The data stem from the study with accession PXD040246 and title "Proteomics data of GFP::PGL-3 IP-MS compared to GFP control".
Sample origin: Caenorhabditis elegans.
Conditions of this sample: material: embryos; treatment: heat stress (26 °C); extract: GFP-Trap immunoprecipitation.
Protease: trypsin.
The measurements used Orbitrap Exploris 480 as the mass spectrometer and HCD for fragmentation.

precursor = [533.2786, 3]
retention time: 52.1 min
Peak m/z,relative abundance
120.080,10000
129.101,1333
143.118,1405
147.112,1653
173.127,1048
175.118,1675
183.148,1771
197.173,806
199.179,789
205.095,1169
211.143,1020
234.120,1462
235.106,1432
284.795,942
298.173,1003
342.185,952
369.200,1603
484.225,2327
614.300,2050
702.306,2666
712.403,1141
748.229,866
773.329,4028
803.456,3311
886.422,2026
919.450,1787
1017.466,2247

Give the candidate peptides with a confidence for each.
LGISPLMLASMN(+0.98)GHR, confident

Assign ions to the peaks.
y7 = 773.33 | y6 = 702.31 | y4 = 484.23 | y9 = 1017.47 | y11++ = 614.30 | y8 = 886.42 | PL-CO internal = 183.15 | y1 = 175.12 | y3 = 369.20 | a2 = 143.12 | b7 = 712.40 | PL internal = 211.14 | ISP internal = 298.17 | PLM internal = 342.19

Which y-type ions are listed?
y1, y3, y4, y6, y7, y8, y9 and y11.

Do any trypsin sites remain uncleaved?
No.

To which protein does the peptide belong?
Ankyrin repeat and KH domain-containing protein mask-1 (mask-1, Q21920), residues 1369 to 1383.